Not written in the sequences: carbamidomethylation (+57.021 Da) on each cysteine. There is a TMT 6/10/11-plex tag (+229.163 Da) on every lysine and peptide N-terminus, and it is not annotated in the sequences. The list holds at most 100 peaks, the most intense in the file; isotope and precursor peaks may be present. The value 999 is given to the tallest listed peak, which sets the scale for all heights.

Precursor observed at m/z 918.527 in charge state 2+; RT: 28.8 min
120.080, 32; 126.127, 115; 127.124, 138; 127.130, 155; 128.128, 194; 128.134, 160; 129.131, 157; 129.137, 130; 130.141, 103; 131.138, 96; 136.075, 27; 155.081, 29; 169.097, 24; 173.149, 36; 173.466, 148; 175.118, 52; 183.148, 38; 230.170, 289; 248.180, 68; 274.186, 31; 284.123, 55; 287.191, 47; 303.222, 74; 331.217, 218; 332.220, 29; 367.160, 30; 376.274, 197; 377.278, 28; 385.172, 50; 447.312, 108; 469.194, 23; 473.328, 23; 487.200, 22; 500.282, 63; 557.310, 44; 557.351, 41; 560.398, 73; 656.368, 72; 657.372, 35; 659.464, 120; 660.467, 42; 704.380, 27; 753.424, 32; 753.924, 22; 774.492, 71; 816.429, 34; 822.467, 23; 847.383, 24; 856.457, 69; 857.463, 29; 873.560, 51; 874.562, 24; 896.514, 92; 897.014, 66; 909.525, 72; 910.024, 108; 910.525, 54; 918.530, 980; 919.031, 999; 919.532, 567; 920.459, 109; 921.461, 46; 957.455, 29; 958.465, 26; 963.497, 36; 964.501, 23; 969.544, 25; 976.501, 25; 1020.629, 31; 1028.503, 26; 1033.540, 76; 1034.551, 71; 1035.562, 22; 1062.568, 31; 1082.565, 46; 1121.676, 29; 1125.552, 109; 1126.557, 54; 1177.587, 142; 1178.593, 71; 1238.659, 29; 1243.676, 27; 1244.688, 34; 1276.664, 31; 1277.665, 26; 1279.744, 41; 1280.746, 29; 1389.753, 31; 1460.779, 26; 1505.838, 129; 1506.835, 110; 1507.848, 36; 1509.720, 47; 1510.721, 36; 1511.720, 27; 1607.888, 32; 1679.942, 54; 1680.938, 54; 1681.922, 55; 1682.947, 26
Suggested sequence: TPEGTTFVDVLAK - 0.99
Elemental formula: C78[13C]8H140N16[15N]2O25; Intensity explained: 74%; Bond coverage: 10 of 12; Organism: Chaetomium thermophilum
Marked peaks: 120.080 -> immonium F; 126.127 -> tag reporter; 127.124 -> tag reporter; 127.130 -> tag reporter; 128.128 -> tag reporter; 128.134 -> tag reporter; 129.131 -> tag reporter; 129.137 -> tag reporter; 130.141 -> tag reporter; 131.138 -> tag reporter; 230.170 -> tag ion; 284.123 -> int PEG; 303.222 -> a1; 331.217 -> b1; 332.220 -> b1 M+1; 376.274 -> y1; 377.278 -> y1 M+1; 385.172 -> int PEGT; 447.312 -> y2; 557.310 -> b3; 560.398 -> y3; 659.464 -> y4; 660.467 -> y4 M+1; 753.424 -> y12++; 753.924 -> y12++ M+1; 774.492 -> y5; 816.429 -> b6; 873.560 -> y6; 874.562 -> y6 M+1; 909.525 -> parent-H2O++; 910.024 -> parent-NH3++; 910.525 -> parent-NH3++ M+1; 918.530 -> parent++; 919.031 -> parent++ M+1; 919.532 -> parent++ M+2; 963.497 -> b7; 964.501 -> b7 M+1; 1020.629 -> y7; 1062.568 -> b8; 1121.676 -> y8; 1177.587 -> b9; 1178.593 -> b9 M+1; 1276.664 -> b10; 1277.665 -> b10 M+1; 1279.744 -> y10; 1280.746 -> y10 M+1; 1389.753 -> b11; 1460.779 -> b12; 1505.838 -> y12; 1506.835 -> y12 M+1; 1507.848 -> y12 M+2

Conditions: The sample was sourced from Thermochaetoides thermophila. Sample details: strain: CGMCC 3.17990; material: mycelium; medium: CCM medium; time: 3 days growth; temperature: 30, 50 and 55 °C mixed in one TMT set; fraction: 5. Digestion enzyme: trypsin. Which instrument and fragmentation? Q Exactive Plus and HCD.